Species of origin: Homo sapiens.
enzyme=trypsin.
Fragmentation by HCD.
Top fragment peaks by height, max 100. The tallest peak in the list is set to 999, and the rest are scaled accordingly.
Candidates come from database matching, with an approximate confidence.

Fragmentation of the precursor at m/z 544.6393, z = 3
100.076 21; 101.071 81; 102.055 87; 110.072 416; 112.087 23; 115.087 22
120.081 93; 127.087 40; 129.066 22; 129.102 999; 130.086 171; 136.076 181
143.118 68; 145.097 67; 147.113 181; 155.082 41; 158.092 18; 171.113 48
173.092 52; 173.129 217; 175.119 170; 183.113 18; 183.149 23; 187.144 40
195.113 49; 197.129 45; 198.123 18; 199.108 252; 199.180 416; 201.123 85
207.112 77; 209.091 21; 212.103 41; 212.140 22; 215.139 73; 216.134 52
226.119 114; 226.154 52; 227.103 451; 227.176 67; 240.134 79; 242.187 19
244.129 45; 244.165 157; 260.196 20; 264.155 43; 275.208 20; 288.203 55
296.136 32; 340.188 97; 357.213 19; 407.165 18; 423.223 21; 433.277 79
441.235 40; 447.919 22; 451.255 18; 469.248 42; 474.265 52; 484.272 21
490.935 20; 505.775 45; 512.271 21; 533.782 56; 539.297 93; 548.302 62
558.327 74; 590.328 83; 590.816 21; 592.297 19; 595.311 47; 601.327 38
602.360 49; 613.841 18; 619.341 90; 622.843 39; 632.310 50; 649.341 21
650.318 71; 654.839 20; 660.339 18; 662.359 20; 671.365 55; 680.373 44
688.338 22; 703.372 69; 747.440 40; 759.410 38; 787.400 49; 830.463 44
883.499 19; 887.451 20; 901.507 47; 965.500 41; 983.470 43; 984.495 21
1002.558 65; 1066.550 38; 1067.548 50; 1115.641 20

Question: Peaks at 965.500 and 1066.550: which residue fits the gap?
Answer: The gap comes to 101.050. The residue that fits is threonine (T), residue mass 101.048.

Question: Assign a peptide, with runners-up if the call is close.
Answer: IIPEITAM(+15.99)KADASKK
Confidence: confident

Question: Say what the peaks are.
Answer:
102.06 → immonium E
129.10 → y1-H2O
130.09 → y1-NH3
147.11 → y1
199.18 → a2
227.18 → b2
275.21 → y2
433.28 → y4
469.25 → y13(3+)
533.78 → y10(2+)
548.30 → y5
558.33 → y11-CH4SO(2+)
590.33 → y11(2+)
601.33 → y6-H2O
619.34 → y6
622.84 → y12-CH4SO(2+)
654.84 → y12(2+)
703.37 → y13(2+)
747.44 → y7
901.51 → y9-CH4SO
965.50 → y9
1002.56 → y10-CH4SO
1066.55 → y10
1067.55 → y10 M+1
1115.64 → y11-CH4SO